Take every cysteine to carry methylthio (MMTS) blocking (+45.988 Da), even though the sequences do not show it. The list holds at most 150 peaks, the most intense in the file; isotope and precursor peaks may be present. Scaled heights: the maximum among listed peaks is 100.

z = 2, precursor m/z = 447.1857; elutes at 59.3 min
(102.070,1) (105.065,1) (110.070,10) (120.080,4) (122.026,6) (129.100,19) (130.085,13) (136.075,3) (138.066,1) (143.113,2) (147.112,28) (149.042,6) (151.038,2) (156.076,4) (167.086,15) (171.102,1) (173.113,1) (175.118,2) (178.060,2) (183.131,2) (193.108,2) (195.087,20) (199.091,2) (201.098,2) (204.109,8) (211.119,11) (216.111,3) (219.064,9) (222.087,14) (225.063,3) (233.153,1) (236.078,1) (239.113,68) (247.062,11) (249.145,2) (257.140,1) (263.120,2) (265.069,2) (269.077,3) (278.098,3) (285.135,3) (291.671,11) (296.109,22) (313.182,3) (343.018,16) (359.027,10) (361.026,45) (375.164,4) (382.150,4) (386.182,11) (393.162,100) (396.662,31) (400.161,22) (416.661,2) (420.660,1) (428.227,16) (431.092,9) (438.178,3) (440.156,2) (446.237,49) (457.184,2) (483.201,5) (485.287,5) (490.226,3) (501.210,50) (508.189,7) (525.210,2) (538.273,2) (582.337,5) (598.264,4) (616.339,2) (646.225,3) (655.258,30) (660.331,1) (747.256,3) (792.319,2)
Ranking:
1. THFDPCK [secure, 99%]
Modified residues: only the fixed ones | Theoretical neutral mass: 892.3571 Da | Precursor error: -0.3 ppm | Cleavages seen: 6 of 6 | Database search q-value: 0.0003 | Observed mass: 892.357 Da
Assigned peaks: 110.070 imm H, 120.080 imm F, 130.085 y1-NH3, 147.112 y1, 211.119 a2, 239.113 b2, 257.140 int(HF-CO), 278.098 y2-H2O, 285.135 int(HF), 296.109 y2, 386.182 b3, 393.162 y3, 396.662 y6++, 400.161 int(HFD), 438.178 parent-H2O++, 483.201 b4-H2O, 501.210 b4, 508.189 y4, 598.264 b5, 655.258 y5, 747.256 b6, 792.319 y6

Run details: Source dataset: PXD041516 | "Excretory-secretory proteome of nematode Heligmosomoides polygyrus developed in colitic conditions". Species: Heligmosomoides polygyrus bakeri. Sample conditions: material: excretory-secretory products; time: L4 stage (6 days post infection). Digestion was done with trypsin. These spectra were measured on LTQ Orbitrap Elite.